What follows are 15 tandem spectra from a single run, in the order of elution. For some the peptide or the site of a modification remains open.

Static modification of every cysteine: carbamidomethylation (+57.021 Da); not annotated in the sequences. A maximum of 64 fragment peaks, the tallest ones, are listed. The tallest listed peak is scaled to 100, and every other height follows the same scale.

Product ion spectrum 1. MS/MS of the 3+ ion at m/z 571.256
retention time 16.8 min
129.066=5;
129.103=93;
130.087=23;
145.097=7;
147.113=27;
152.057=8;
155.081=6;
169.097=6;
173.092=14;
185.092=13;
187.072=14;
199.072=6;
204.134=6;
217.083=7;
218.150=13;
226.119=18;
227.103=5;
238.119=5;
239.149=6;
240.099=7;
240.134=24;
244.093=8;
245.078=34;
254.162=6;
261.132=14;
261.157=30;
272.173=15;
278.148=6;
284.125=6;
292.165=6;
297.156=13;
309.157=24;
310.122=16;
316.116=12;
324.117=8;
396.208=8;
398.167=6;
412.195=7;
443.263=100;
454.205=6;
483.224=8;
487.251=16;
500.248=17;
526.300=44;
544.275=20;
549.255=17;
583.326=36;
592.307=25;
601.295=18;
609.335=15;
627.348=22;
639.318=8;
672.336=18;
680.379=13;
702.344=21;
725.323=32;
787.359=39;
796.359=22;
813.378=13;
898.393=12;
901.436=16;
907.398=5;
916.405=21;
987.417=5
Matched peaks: 147.11 = y1 | 218.15 = y2 | 443.26 = y4 | 725.32 = y6 | 796.36 = y7 | 500.25 = b4 | 601.30 = b5 | 672.34 = b6 | 787.36 = b7 | 916.41 = b8 | 129.10 = y1-H2O | 130.09 = y1-NH3 | 526.30 = y5-H3PO4 | 627.35 = y6-H3PO4 | 907.40 = y8-H2O | 454.21 = y8-H2O++ | 239.15 = b2-H2O | 240.13 = b2-NH3 | 483.22 = b4-NH3 | 898.39 = b8-H2O | 145.10 = TA-CO internal | 155.08 = TA-H2O internal | 173.09 = TA internal | 187.07 = AD internal | 217.08 = DE-CO internal | 226.12 = PQ internal | 244.09 = NE internal | 245.08 = DE internal | 297.16 = PQA internal | 316.12 = ADE internal
Match: KQNETADEATT(ph)PQAK (probable)
Bonds covered: 9 of 14
Species: Mus musculus
Stretches of unproven order: K1-E4, T10-T11, P12-Q13

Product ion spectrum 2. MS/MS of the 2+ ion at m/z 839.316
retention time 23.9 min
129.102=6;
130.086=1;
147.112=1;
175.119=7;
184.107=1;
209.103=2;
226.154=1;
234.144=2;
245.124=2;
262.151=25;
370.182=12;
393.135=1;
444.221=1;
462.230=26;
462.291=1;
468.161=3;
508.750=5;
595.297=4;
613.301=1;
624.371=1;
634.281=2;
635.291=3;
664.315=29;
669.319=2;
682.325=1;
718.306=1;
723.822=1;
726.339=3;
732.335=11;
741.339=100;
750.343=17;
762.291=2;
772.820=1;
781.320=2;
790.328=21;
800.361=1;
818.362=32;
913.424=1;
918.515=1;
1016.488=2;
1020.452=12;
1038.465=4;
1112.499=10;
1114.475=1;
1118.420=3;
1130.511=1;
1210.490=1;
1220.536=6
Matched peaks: 175.12 = y1 | 262.15 = y2 | 462.23 = y4 | 634.28 = y6 | 818.36 = y8 | 468.16 = b4 | 245.12 = y2-NH3 | 444.22 = y4-H2O | 800.36 = y8-H2O | 1112.50 = y11-H3PO4 | 718.31 = y13-H3PO4++ | 370.18 = b4-H3PO4 | 595.30 = b6-H3PO4 | 762.29 = b7-H3PO4 | 1118.42 = b11-H3PO4 | 790.33 = p-H3PO4++
Match: SGS(ph)RPQS(ph)PSGDAESR (likely); alternatively S(ph)GSRPQS(ph)PSGDAESR (unlikely)
Species: Mus musculus

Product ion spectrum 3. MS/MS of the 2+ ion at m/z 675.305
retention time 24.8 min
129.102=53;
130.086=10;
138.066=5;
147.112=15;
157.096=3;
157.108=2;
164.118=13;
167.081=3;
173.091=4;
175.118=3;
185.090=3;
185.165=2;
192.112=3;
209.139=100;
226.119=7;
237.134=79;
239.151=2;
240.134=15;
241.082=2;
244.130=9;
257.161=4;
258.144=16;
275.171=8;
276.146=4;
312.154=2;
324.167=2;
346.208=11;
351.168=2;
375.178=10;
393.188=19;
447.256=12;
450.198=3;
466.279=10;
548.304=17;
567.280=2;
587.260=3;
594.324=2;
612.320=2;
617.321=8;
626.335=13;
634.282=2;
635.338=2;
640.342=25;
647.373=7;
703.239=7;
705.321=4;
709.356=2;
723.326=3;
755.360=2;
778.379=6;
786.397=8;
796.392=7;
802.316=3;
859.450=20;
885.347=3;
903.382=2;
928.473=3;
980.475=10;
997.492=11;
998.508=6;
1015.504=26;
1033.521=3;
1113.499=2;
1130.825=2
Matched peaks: 147.11 = y1 | 275.17 = y2 | 346.21 = y3 | 447.26 = y4 | 548.30 = y5 | 647.37 = y6 | 859.45 = y8 | 237.13 = b2 | 324.17 = b3 | 703.24 = b6 | 802.32 = b7 | 129.10 = y1-H2O | 130.09 = y1-NH3 | 257.16 = y2-H2O | 258.14 = y2-NH3 | 928.47 = y9-H3PO4 | 1015.50 = y10-H3PO4 | 393.19 = b4-H3PO4 | 885.35 = b8-H2O | 209.14 = a2 | 173.09 = TA internal | 312.15 = PDV internal
Match: HVSS(ph)PDVTTAQK (probable)
Bonds covered: 9 of 11
Species: Mus musculus
Stretches of unproven order: H1-V2, P5-D6

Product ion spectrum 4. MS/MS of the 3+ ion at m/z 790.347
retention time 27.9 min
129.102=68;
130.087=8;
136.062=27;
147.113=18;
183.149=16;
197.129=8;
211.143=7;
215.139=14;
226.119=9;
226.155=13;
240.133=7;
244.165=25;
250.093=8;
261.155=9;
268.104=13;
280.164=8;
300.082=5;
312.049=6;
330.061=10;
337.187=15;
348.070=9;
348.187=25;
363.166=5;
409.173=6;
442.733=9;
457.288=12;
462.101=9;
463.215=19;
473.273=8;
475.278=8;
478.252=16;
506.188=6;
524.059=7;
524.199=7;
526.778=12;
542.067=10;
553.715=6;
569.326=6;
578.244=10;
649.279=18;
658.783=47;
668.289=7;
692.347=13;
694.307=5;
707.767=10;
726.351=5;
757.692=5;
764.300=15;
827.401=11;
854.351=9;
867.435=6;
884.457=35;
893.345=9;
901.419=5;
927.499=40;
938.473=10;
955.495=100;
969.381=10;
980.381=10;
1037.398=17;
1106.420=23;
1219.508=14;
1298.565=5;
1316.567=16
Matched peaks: 147.11 = y1 | 261.16 = y2 | 348.19 = y3 | 463.22 = y4 | 578.24 = y5 | 649.28 = y6 | 764.30 = y7 | 893.35 = y8 | 980.38 = y9 | 1037.40 = y10 | 707.77 = y13++ | 457.29 = b4 | 884.46 = b8 | 442.73 = b8++ | 955.50 = b9 | 478.25 = b9++ | 526.78 = b10++ | 129.10 = y1-H2O | 130.09 = y1-NH3 | 1106.42 = y11-H3PO4 | 553.72 = y11-H3PO4++ | 1219.51 = y12-H3PO4 | 1316.57 = y13-H3PO4 | 658.78 = y13-H3PO4++ | 694.31 = y14-H3PO4++ | 867.44 = b8-NH3 | 938.47 = b9-NH3 | 927.50 = a9 | 757.69 = p-H3PO4+++ | 183.15 = PL-CO internal | 211.14 = PL internal
Match: KTARPNSEAPLS(ph)GSEDADDSNK (confident)
Bonds covered: 14 of 21
Species: Mus musculus
Stretches of unproven order: K1-R4, P5-E8, L11-S12

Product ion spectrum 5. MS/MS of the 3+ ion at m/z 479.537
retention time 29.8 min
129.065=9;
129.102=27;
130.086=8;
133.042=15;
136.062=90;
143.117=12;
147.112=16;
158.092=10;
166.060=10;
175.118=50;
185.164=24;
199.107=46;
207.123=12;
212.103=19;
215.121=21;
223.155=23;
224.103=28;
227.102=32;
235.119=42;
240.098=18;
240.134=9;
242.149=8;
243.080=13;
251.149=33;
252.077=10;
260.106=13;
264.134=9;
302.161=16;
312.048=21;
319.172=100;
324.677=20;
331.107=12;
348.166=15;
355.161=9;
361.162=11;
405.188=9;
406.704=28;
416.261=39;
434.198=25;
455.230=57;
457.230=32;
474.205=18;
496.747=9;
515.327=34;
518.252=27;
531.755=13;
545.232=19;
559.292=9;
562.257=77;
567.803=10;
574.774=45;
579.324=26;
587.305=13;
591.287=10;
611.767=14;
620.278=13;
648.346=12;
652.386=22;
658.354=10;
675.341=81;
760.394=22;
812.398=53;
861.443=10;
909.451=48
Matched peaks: 175.12 = y1 | 319.17 = y3 | 434.20 = y4 | 562.26 = y5 | 675.34 = y6 | 812.40 = y7 | 406.70 = y7++ | 909.45 = y8 | 455.23 = y8++ | 260.11 = b2 | 158.09 = y1-NH3 | 545.23 = y5-NH3 | 496.75 = y9-H3PO4++ | 620.28 = y11-H3PO4++ | 591.29 = PHIQD internal | 133.04 = imm C(cam)
Match: VCST(ph)PHIQDGSR (likely); alternatively VCS(ph)TPHIQDGSR (unlikely)
Species: Mus musculus

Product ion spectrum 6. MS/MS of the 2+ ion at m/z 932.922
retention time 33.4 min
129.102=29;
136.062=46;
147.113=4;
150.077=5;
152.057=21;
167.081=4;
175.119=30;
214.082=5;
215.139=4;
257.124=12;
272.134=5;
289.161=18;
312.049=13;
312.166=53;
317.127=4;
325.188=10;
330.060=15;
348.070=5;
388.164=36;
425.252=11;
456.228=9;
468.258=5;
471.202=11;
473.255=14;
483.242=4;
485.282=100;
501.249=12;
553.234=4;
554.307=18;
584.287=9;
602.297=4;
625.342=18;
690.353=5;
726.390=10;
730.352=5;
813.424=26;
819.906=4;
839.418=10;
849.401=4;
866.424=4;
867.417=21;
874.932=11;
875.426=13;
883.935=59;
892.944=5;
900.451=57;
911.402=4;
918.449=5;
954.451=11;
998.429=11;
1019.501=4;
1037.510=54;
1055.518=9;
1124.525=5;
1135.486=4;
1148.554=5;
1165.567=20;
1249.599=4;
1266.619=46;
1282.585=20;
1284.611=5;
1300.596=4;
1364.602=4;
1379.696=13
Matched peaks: 175.12 = y1 | 289.16 = y2 | 485.28 = y4 | 911.40 = y8 | 998.43 = y9 | 1135.49 = y10 | 1364.60 = y12 | 257.12 = b4 | 388.16 = b5 | 501.25 = b6 | 602.30 = b7 | 730.35 = b8 | 867.42 = b9 | 954.45 = b10 | 272.13 = y2-NH3 | 468.26 = y4-NH3 | 554.31 = y5-H3PO4 | 625.34 = y6-H3PO4 | 726.39 = y7-H3PO4 | 813.42 = y8-H3PO4 | 900.45 = y9-H3PO4 | 1037.51 = y10-H3PO4 | 1165.57 = y11-H3PO4 | 1266.62 = y12-H3PO4 | 1379.70 = y13-H3PO4 | 690.35 = y13-H3PO4++ | 819.91 = y16-H3PO4++ | 483.24 = b6-H2O | 584.29 = b7-H2O | 849.40 = b9-H2O | 1124.53 = b12-H2O | 1282.59 = b14-H3PO4 | 473.26 = a6 | 839.42 = a9 | 883.94 = p-H3PO4++ | 215.14 = IT internal | 317.13 = GAGM internal
Match: AGAGMITQHSSTAS(ph)PVNR (confident)
Bonds covered: 10 of 17
Species: Mus musculus
Stretches of unproven order: A1-G4, S11-S14, P15-V16

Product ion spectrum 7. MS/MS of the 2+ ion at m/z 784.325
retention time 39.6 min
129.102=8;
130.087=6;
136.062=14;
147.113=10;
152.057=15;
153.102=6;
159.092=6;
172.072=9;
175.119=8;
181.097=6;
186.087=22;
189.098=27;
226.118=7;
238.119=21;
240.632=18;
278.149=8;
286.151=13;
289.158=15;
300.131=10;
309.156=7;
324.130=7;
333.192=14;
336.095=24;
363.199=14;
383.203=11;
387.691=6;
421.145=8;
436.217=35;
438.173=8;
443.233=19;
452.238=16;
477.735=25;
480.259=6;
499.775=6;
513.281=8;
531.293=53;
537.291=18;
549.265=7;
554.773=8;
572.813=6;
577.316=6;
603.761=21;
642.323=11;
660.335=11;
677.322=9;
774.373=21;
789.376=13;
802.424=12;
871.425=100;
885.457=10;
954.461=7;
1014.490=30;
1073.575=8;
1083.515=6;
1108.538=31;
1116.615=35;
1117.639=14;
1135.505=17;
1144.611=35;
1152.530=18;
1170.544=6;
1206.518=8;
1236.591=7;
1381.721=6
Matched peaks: 147.11 = y1 | 333.19 = y2 | 531.29 = y4 | 660.34 = y5 | 789.38 = y6 | 1014.49 = y8 | 172.07 = b3 | 300.13 = b4 | 129.10 = y1-H2O | 130.09 = y1-NH3 | 513.28 = y4-H2O | 642.32 = y5-H2O | 1083.52 = y9-H3PO4 | 1170.54 = y10-H3PO4 | 159.09 = imm W
Match: GGGQSS(ph)PQEEPTWK (probable); alternatively GGGQS(ph)SPQEEPTWK (unlikely)
Bonds covered: 8 of 13
Species: Mus musculus
Stretches of unproven order: S5-S6, P7-Q8, P11-T12

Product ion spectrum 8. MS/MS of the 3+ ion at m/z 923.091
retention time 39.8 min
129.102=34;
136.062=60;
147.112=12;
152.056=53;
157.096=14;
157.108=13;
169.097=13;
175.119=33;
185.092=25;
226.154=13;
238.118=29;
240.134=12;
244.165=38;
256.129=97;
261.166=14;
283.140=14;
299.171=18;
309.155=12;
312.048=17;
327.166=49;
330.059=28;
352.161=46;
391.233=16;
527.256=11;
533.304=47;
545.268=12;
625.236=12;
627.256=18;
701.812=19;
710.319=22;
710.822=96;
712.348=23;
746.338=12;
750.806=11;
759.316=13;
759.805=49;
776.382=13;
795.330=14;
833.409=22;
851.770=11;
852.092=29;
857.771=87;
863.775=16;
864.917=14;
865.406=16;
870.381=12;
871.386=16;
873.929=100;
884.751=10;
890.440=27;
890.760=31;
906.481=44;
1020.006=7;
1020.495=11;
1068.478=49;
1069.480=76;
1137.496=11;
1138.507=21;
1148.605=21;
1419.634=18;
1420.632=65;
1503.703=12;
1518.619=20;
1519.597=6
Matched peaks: 175.12 = y1 | 533.30 = y5 | 906.48 = b8 | 1148.61 = b10 | 157.11 = y1-H2O
Match: RPVVTTHDLEAPS(ph)RANS(ph)QDSLASR (possible)

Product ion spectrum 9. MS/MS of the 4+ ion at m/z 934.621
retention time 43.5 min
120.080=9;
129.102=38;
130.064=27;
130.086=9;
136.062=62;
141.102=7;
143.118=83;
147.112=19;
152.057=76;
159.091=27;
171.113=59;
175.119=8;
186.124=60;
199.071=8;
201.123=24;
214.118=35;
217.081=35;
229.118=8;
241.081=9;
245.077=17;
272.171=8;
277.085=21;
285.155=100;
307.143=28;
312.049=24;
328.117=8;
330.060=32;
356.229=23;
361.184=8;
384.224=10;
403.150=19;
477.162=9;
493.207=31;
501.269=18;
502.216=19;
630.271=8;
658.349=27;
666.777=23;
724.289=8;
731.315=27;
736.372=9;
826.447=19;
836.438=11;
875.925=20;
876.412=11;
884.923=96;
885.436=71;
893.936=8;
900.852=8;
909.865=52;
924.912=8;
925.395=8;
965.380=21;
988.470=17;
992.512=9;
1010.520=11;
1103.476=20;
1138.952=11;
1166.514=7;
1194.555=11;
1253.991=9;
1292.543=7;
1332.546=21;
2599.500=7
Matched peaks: 147.11 = y1 | 307.14 = y2 | 493.21 = y4 | 630.27 = y5 | 731.32 = y6 | 1103.48 = y9 | 1332.55 = y12 | 666.78 = y12++ | 724.29 = y13++ | 909.87 = y17++ | 171.11 = b2 | 285.16 = b3 | 384.22 = b4 | 129.10 = y1-H2O | 130.09 = y1-NH3 | 900.85 = y17-H2O++ | 965.38 = y18-NH3++ | 1138.95 = y21-H3PO4++ | 143.12 = a2 | 356.23 = a4 | 120.08 = imm F | 159.09 = imm W
Match: AVNVSEESEWTENS(ph)FQGGQEDGGDDKETHGECK (possible); alternatively AVNVSEES(ph)EWTENSFQGGQEDGGDDKETHGECK (unlikely); alternatively AVNVS(ph)EESEWTENSFQGGQEDGGDDKETHGECK (unlikely); alternatively AVNVSEESEWT(ph)ENSFQGGQEDGGDDKETHGECK (unlikely)
Species: Mus musculus

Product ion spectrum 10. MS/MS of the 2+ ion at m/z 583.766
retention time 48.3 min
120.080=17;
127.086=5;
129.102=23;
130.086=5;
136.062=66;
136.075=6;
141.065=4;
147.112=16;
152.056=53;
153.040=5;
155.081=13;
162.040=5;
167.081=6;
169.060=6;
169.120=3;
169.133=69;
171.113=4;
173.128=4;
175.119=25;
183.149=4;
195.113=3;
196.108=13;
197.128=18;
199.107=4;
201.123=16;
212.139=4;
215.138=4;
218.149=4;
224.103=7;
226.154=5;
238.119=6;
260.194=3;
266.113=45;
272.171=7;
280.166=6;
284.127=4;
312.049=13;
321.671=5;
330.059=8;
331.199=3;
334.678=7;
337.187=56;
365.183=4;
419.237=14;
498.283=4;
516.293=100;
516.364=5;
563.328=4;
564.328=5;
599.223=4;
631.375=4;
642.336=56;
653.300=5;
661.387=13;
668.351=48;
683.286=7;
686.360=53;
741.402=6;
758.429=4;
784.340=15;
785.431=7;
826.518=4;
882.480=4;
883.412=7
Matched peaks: 175.12 = y1 | 419.24 = y3 | 516.29 = y4 | 683.29 = y5 | 784.34 = y6 | 883.41 = y7 | 284.13 = b3 | 498.28 = y4-H2O | 686.36 = y6-H3PO4 | 785.43 = y7-H3PO4 | 882.48 = y8-H3PO4 | 169.06 = b2-H2O | 266.11 = b3-H2O | 365.18 = b4-H2O | 120.08 = imm F
Match: EGPVTS(ph)PPFR (probable)
Bonds covered: 6 of 9
Species: Mus musculus
Stretches of unproven order: E1-P3, P8-F9

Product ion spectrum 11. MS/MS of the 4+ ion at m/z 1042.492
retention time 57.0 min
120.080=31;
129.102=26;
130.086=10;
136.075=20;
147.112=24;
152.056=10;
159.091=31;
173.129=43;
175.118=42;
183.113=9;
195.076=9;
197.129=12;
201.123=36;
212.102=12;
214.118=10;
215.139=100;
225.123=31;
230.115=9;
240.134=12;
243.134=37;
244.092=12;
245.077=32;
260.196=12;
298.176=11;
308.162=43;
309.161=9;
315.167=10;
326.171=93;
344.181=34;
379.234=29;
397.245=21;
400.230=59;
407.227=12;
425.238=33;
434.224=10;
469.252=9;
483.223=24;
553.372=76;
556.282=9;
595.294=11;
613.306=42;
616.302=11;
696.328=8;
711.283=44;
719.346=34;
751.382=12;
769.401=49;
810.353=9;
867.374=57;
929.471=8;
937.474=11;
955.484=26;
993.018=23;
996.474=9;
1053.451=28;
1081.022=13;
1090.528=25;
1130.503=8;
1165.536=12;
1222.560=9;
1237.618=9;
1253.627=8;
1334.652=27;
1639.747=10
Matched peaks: 175.12 = y1 | 400.23 = y3 | 711.28 = y6 | 810.35 = y7 | 867.37 = y8 | 1053.45 = y9 | 243.13 = b2 | 344.18 = b3 | 469.25 = y4-H3PO4 | 556.28 = y5-H3PO4 | 613.31 = y6-H3PO4 | 769.40 = y8-H3PO4 | 955.48 = y9-H3PO4 | 1130.50 = y20-NH3++ | 225.12 = b2-H2O | 326.17 = b3-H2O | 425.24 = b4-H2O | 215.14 = a2 | 173.13 = TV-CO internal | 183.11 = TV-H2O internal | 201.12 = TV internal | 212.10 = NP internal | 214.12 = VN internal | 230.12 = TQ internal | 240.13 = PAA internal | 244.09 = AGD internal | 315.17 = TVN internal | 483.22 = PAAAGD internal | 616.30 = PIMHH internal | 159.09 = imm W
Match: ELTVNPAAAGDVHPIMHHPPSQIDDLETQWGVGSS(ph)PQR (probable)
Bonds covered: 8 of 37
Species: Mus musculus
Stretches of unproven order: E1-L2, V4-Q29, G33-S35, P36-Q37

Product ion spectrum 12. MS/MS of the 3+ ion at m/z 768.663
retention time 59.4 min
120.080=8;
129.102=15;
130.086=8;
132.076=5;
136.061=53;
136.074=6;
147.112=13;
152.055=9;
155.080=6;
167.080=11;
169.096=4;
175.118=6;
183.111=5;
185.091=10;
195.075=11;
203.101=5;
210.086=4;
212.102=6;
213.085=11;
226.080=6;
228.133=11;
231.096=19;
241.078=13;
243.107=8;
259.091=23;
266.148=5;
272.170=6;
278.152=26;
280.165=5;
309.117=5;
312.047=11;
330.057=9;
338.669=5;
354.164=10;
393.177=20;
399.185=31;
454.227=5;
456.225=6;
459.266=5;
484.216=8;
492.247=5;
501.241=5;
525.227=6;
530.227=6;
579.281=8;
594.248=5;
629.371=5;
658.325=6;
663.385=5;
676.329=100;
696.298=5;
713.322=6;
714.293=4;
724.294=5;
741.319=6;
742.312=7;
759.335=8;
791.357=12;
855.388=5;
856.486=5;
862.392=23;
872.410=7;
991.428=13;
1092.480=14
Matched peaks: 147.11 = y1 | 278.15 = y2 | 393.18 = y3 | 492.25 = y4 | 579.28 = y5 | 676.33 = y6 | 338.67 = y6++ | 791.36 = y7 | 862.39 = y8 | 991.43 = y9 | 1092.48 = y10 | 259.09 = b2 | 129.10 = y1-H2O | 130.09 = y1-NH3 | 658.33 = y6-H2O | 241.08 = b2-H2O | 354.16 = b3-H2O | 525.23 = b5-H2O | 872.41 = b8-H3PO4 | 231.10 = a2 | 167.08 = PS-H2O internal | 185.09 = PS internal | 213.09 = DP internal | 228.13 = LN internal | 243.11 = NQ internal | 399.19 = DPSV internal | 530.23 = PSVDM internal | 120.08 = imm F
Match: EELNGS(ph)FLNQTEADPSVDMK (confident)
Bonds covered: 11 of 19
Species: Mus musculus
Stretches of unproven order: L3-Q10

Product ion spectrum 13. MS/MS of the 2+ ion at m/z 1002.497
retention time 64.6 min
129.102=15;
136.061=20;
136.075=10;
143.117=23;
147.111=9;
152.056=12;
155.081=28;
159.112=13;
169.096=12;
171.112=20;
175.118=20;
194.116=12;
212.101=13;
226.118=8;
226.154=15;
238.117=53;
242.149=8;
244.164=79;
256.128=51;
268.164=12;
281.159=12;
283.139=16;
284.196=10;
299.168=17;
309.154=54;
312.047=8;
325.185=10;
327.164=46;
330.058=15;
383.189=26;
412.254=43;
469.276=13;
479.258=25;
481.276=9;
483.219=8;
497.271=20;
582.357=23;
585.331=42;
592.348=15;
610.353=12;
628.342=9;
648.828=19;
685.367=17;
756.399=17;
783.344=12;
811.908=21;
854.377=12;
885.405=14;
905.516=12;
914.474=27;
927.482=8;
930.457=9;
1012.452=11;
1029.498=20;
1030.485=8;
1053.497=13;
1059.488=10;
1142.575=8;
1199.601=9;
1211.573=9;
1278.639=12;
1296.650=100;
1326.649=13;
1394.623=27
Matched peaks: 147.11 = y1 | 244.16 = y2 | 412.25 = y4 | 783.34 = y7 | 854.38 = y8 | 1012.45 = y10 | 1394.62 = y14 | 171.11 = b2 | 284.20 = b3 | 610.35 = b7 | 129.10 = y1-H2O | 226.15 = y2-H2O | 481.28 = y5-H3PO4 | 628.34 = y6-H3PO4 | 685.37 = y7-H3PO4 | 756.40 = y8-H3PO4 | 914.47 = y10-H3PO4 | 1029.50 = y11-H3PO4 | 1142.58 = y12-H3PO4 | 1199.60 = y13-H3PO4 | 1296.65 = y14-H3PO4 | 648.83 = y14-H3PO4++ | 811.91 = y18-H3PO4++ | 592.35 = b7-H2O | 143.12 = a2 | 582.36 = a7 | 155.08 = PG internal | 169.10 = AP internal | 226.12 = APG internal | 238.12 = PGT-H2O internal | 256.13 = PGT internal | 268.16 = LPG internal | 327.16 = PGTA internal | 383.19 = PGLD internal
Match: GLLPGTAPGLDSAAGFS(ph)PAPK (confident)
Bonds covered: 9 of 20
Species: Mus musculus
Stretches of unproven order: G1-L2, P4-A7, P8-D11, S12-A13, G15-S17, P18-A19

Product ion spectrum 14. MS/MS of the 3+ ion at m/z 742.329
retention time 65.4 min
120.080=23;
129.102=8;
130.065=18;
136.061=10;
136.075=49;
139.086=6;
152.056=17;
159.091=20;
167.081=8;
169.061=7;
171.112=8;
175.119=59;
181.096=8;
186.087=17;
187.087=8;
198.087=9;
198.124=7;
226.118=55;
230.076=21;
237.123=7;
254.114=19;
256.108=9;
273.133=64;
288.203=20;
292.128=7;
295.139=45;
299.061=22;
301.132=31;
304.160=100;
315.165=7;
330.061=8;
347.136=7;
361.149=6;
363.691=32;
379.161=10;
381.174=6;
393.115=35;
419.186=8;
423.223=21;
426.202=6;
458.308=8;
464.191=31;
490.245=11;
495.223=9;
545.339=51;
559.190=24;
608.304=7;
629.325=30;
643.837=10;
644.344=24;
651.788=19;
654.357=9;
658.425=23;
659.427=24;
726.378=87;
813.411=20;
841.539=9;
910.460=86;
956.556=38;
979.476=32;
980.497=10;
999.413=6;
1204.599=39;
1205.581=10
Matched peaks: 175.12 = y1 | 304.16 = y2 | 419.19 = y3 | 629.33 = y5 | 315.17 = y5++ | 726.38 = y6 | 363.69 = y6++ | 813.41 = y7 | 910.46 = y8 | 651.79 = y11++ | 301.13 = b2 | 464.19 = b3 | 979.48 = y9-H3PO4 | 490.25 = y9-H3PO4++ | 1204.60 = y11-H3PO4 | 273.13 = a2 | 198.12 = PQ-CO internal | 226.12 = PQ internal | 292.13 = YQ internal | 347.14 = QSM internal | 361.15 = YQS-H2O internal | 379.16 = YQS internal | 393.12 = PQS(ph) internal | 423.22 = PPLD internal | 136.08 = imm Y | 159.09 = imm W
Match: NWYQSMIPQS(ph)PSPPLDER (confident)
Bonds covered: 10 of 17
Species: Mus musculus
Stretches of unproven order: N1-W2, Q4-I7, P8-S10, P14-L15

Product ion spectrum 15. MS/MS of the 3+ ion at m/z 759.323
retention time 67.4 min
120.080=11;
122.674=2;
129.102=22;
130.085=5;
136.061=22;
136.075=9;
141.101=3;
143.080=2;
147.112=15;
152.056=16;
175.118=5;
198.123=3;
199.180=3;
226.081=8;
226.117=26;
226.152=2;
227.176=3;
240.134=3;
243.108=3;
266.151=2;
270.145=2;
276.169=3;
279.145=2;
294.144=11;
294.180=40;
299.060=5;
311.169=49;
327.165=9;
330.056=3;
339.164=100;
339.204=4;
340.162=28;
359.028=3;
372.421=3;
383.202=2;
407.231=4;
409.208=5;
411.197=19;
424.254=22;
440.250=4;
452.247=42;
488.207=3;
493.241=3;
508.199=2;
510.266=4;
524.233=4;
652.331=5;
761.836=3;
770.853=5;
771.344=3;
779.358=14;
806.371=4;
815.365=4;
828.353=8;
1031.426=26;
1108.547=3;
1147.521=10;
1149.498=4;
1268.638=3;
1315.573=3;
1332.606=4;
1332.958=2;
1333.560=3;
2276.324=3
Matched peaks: 147.11 = y1 | 294.18 = y2 | 409.21 = y3 | 524.23 = y4 | 652.33 = y5 | 226.08 = b2 | 339.16 = b3 | 452.25 = b4 | 129.10 = y1-H2O | 130.09 = y1-NH3 | 276.17 = y2-H2O | 828.35 = y14-H3PO4++ | 311.17 = a3 | 424.25 = a4 | 198.12 = PQ-CO internal | 199.18 = LL-CO internal | 226.12 = PQ internal | 227.18 = LL internal | 243.11 = QN internal | 340.16 = PQN internal | 411.20 = APQN internal | 510.27 = PQNAV internal | 120.08 = imm F
Match: (pyro)-QNLLAPQNAVS(ph)S(ph)EEKDDFK (confident)
Bonds covered: 8 of 18
Species: Mus musculus
Stretches of unproven order: Q1-N2, A5-E14

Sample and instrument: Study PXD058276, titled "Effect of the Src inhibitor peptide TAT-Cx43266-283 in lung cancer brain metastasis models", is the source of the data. Sample: Mus musculus. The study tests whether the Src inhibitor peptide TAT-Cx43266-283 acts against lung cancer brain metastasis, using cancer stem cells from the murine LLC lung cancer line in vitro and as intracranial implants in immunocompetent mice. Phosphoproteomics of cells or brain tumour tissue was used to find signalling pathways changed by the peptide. The sample: extract: phosphopeptides (titanium dioxide enrichment). Digestion protease: trypsin. Instrument = Q Exactive.